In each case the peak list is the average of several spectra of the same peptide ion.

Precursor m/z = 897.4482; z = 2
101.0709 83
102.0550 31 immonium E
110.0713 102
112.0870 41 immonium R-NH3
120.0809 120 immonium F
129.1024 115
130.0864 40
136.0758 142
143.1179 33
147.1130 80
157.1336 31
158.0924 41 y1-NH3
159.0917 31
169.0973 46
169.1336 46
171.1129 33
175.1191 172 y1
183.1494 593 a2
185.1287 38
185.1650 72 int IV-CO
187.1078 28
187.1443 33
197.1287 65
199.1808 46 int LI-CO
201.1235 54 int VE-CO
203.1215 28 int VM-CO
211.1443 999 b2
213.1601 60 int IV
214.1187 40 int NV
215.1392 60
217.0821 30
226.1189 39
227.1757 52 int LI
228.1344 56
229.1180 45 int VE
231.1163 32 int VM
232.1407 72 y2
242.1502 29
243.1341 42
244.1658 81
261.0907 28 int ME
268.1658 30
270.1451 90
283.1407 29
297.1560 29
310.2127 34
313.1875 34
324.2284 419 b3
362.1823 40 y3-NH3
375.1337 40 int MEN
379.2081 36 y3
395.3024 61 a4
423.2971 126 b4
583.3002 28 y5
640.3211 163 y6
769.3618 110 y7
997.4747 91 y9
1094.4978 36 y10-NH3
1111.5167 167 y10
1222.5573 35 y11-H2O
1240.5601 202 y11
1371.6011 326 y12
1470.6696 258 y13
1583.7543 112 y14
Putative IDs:
- PLIVMENVEEGGFFGR | high, 99%
Mods: none | Calculated monoisotopic mass: 1792.8818 Da | Intensity explained: 76% | Backbone bonds with an ion: 12 of 15 | Protein match: D-alanyl-D-alanine carboxypeptidase DacC (dacC, P08506) | Position in protein: 367-382 | Species: Escherichia coli | Stretches of unproven order: P1-L2, V8-E9, G12-F13

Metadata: Organism: Escherichia coli. The experiment used HCD for fragmentation.